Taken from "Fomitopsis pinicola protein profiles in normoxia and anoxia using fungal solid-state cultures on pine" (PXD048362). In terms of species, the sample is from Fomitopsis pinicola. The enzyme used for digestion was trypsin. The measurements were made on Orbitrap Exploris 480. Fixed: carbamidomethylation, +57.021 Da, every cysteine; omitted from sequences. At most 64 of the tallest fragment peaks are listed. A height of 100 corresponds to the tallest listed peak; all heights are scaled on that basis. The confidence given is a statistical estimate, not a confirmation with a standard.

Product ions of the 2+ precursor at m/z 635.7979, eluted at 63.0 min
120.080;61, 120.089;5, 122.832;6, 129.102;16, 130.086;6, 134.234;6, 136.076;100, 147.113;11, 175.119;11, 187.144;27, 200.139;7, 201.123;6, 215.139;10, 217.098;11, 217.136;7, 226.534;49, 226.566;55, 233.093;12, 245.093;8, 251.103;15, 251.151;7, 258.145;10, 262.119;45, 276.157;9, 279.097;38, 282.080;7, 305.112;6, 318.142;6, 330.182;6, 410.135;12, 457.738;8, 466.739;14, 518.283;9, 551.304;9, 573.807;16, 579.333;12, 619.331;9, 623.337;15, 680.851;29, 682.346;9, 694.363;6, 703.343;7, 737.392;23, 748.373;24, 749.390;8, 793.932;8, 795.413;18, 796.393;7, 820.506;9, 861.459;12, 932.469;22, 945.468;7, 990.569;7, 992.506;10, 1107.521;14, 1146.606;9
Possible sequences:
- YDMIETLEEK, firm
PTMs: none; Elemental formula: C55H87N11O21S; Monoisotopic mass: 1269.5799 Da; Cleavages seen: 8 of 9; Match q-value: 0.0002
Assigned peaks: 147.113 [y1] | 276.157 [y2] | 518.283 [y4] | 619.331 [y5] | 748.373 [y6] | 861.459 [y7] | 992.506 [y8] | 1107.521 [y9] | 279.097 [b2] | 410.135 [b3] | 129.102 [y1-H2O] | 130.086 [y1-NH3] | 258.145 [y2-H2O] | 251.103 [a2] | 136.076 [imm Y]